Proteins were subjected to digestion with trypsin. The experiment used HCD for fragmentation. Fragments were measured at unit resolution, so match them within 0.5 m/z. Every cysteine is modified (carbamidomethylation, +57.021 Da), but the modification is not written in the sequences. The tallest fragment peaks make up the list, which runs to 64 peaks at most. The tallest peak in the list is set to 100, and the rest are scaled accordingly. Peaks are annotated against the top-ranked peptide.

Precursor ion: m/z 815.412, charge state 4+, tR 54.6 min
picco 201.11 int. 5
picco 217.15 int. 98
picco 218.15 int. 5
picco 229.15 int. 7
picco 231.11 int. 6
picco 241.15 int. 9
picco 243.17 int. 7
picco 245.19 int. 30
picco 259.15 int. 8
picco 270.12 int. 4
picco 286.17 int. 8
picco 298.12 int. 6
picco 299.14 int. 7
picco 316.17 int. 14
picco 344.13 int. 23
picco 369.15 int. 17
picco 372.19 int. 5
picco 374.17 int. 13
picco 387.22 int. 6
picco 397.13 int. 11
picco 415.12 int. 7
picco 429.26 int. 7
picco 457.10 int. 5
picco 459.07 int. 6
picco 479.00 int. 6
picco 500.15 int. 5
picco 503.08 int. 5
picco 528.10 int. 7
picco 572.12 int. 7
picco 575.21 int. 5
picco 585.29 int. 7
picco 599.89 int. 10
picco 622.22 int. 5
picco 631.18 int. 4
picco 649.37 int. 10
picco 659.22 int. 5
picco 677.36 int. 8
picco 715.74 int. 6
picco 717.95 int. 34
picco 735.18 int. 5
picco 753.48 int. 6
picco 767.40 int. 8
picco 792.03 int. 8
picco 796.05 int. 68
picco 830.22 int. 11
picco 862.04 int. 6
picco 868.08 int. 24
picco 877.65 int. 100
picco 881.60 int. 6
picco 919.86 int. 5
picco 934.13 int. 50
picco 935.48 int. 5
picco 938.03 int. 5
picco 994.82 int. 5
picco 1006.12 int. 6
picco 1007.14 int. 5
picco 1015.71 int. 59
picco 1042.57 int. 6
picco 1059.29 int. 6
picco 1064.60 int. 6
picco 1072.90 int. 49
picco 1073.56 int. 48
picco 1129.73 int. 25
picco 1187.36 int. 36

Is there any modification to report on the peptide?
The answer is no.

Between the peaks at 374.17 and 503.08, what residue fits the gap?
The gap equals 128.91 and corresponds to glutamate (E), which has a residue mass of 129.04.

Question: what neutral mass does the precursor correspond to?
Computed: 3257.619 Da. Method: (m/z − 1.00728) × 4.

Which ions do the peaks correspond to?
{"y5": 575.21, "y9": 1042.57, "y10^2 +R": 599.89, "y11^2 +V": 649.37, "y12^2 +H": 717.95, "y14^2 +GV": 796.05, "y15^2 +Y": 877.65, "y16^2 +L": 934.13, "y17^2 +Y": 1015.71, "y17^3": 677.36, "y18^2 +N": 1072.90, "y21^3 +DDI": 830.22, "b2 +MI": 245.19, "b3 +E": 374.17, "b4 +E": 503.08, "b6 +GV": 659.22, "a2": 217.15}

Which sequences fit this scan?
MIEEGVLDDINYLYGVHVRPIQETQNGR (99%)